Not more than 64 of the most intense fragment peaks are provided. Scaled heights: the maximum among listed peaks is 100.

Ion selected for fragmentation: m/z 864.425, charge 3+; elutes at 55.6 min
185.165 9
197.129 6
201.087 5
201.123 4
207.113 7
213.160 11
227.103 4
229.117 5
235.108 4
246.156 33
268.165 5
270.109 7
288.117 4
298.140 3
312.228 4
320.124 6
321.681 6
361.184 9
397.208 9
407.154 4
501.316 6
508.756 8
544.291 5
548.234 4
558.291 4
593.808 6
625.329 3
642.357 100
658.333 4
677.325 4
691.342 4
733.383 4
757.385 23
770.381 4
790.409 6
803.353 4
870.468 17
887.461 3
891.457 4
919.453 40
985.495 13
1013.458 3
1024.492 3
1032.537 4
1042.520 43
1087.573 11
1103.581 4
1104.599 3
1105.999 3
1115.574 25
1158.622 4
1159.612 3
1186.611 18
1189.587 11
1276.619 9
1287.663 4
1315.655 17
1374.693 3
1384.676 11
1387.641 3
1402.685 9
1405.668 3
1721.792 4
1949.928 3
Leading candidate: LDYERIEPVAESFGDLDPAIDAR (99%)
Calculated monoisotopic mass: 2590.2551 Da | Cleavages seen: 16 of 22 | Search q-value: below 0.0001
What each peak is:
197.129 internal PV
201.087 internal AE
201.123 a2
207.113 internal SF-CO
227.103 internal EP
229.117 b2
235.108 internal SF
246.156 y2
268.165 internal PVA
270.109 internal AES-H2O
288.117 internal AES
320.124 internal FGD
321.681 y6^2
361.184 y3
397.208 internal EPVA
407.154 internal SFGD
508.756 b8^2
558.291 b9^2
593.808 b10^2
625.329 y6-NH3
642.357 y6
658.333 b11^2
677.325 b5
757.385 y7
790.409 b6
870.468 y8
891.457 a7
919.453 b7
985.495 y9
1042.520 y10
1087.573 a9
1115.574 b9
1158.622 a10
1186.611 b10
1189.587 y11
1276.619 y12
1287.663 a11
1315.655 b11
1374.693 a12
1384.676 b12-H2O
1387.641 y13-H2O
1402.685 b12
1405.668 y13
1721.792 b15
1949.928 b17

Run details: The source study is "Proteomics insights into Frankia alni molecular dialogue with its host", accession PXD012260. Sample source (organism): Frankia alni ACN14a. Recorded for this sample: strain: ACN14a. The protease here was trypsin. Instrument used: Q Exactive.